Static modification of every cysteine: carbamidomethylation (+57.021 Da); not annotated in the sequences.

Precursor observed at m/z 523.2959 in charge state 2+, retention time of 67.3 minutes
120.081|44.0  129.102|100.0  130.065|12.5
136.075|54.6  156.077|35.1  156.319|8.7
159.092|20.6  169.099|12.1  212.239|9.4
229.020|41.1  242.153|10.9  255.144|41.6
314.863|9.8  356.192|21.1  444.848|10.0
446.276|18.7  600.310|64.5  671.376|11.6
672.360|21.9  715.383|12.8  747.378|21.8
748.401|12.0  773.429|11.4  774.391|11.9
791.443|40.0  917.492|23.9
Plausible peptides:
- KGLFPFTHV | very high
PTMs: none
Theoretical neutral mass: 1044.5757 Da
Precursor error: +1.5 ppm
Share of listed intensity explained: 44%
Bonds covered: 5 of 8
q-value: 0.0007
Measured neutral mass: 1044.577 Da
Labelled peaks:
120.081|44.0[immonium F]  129.102|100.0[?]  130.065|12.5[?]
136.075|54.6[?]  156.077|35.1[?]  156.319|8.7[?]
159.092|20.6[?]  169.099|12.1[b2-NH3]  212.239|9.4[?]
229.020|41.1[?]  242.153|10.9[?]  255.144|41.6[y2]
314.863|9.8[?]  356.192|21.1[y3]  444.848|10.0[?]
446.276|18.7[b4]  600.310|64.5[y5]  671.376|11.6[?]
672.360|21.9[?]  715.383|12.8[?]  747.378|21.8[y6]
748.401|12.0[?]  773.429|11.4[b7-H2O]  774.391|11.9[?]
791.443|40.0[b7]  917.492|23.9[y8]

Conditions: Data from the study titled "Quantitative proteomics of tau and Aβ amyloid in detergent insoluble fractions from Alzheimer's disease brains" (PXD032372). The sample is from Homo sapiens. Sample conditions: material: frontal cortex; clinical group: Alzheimer's disease. Proteins were subjected to digestion with Lys-N. MS2 spectra: HCD, acquired on Orbitrap Eclipse.